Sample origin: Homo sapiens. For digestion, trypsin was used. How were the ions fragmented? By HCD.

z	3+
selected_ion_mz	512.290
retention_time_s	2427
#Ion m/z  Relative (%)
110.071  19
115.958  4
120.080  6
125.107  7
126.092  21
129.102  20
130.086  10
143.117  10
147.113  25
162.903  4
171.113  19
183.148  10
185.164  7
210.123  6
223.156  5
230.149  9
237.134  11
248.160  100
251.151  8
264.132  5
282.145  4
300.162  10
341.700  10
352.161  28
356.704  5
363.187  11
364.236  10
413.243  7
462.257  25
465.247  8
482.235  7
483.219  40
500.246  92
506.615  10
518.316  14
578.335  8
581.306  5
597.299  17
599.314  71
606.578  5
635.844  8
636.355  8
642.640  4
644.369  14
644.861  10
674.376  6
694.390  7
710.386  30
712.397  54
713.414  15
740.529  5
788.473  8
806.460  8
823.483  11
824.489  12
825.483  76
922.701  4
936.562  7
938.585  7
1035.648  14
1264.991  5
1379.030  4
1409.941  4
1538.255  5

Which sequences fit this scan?
[+42.0106]-KQSNPLLIHVDTK, 99%

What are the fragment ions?
147.11 y1; 248.16 y2; 363.19 y3; 462.26 y4; 599.31 y5; 300.16 y5²⁺; 712.40 y6; 356.70 y6²⁺; 825.48 y7; 413.24 y7²⁺; 518.32 y9²⁺; 171.11 b1; 500.25 b4; 597.30 b5; 710.39 b6; 936.56 b8; 129.10 y1-H2O; 130.09 y1-NH3; 230.15 y2-H2O; 581.31 y5-H2O; 694.39 y6-H2O; 674.38 y12-NH3²⁺; 282.15 b2-NH3; 482.24 b4-H2O; 483.22 b4-NH3; 578.34 b10-NH3²⁺; 635.84 b11-NH3²⁺; 143.12 a1; 506.62 precursor-NH3³⁺; 223.16 int(IH-CO); 237.13 int(HV); 251.15 int(IH); 352.16 int(HVD); 364.24 int(LIH); 465.25 int(IHVD); 110.07 immonium H

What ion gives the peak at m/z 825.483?
Ion y7 is the peak at m/z 825.483: the last 7 residues (LIHVDTK), charge 1+.